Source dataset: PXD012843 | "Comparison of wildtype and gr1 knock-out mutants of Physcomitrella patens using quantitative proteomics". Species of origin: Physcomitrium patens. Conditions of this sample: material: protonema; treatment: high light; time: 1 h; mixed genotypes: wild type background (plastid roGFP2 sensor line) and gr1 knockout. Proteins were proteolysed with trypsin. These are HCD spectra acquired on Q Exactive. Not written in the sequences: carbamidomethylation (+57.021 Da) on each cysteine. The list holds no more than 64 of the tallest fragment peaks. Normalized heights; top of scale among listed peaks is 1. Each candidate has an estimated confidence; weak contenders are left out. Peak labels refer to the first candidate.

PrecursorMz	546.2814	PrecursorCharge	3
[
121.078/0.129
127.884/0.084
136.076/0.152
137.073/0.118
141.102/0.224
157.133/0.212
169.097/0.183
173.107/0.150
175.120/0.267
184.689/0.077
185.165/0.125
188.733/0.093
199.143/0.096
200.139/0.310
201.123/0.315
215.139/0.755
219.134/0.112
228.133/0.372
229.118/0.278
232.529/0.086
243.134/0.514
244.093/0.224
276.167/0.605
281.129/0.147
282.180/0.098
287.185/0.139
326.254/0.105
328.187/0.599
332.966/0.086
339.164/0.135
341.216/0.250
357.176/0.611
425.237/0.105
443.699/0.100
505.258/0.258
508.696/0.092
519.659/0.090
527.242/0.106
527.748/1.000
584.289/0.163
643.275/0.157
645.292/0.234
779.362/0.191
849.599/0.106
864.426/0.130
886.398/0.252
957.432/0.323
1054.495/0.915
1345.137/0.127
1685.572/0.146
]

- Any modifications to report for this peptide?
  No, nothing to report.

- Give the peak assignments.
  {"y1 +R": 175.120, "y2 +T": 276.167, "y5 +DHD": 643.275, "y8 +GSV": 886.398, "y8^2": 443.699, "y9 +A": 957.432, "y10 +P": 1054.495, "y10^2": 527.748, "y11^2 +L": 584.289, "b2 +IE": 243.134, "b3 +N": 357.176, "b3-H2O": 339.164, "a2": 215.139, "int PA-CO": 141.102, "int PA": 169.097, "int NL-CO": 200.139, "int NL": 228.133, "int EN": 244.093, "int LPA": 282.180, "int NLL": 341.216, "int PAGSVD": 527.242}

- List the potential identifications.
  IENLLPAGSVDHDTR
Probability correct: 99%

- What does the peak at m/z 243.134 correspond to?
  mz=243.134; ion=b2; description=the first 2 residues (IE), charge 1+

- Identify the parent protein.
  Serpin domain-containing protein (PHYPA_014885, A0A2K1JUA8), residues 202 to 216 (shared; other genes: 1).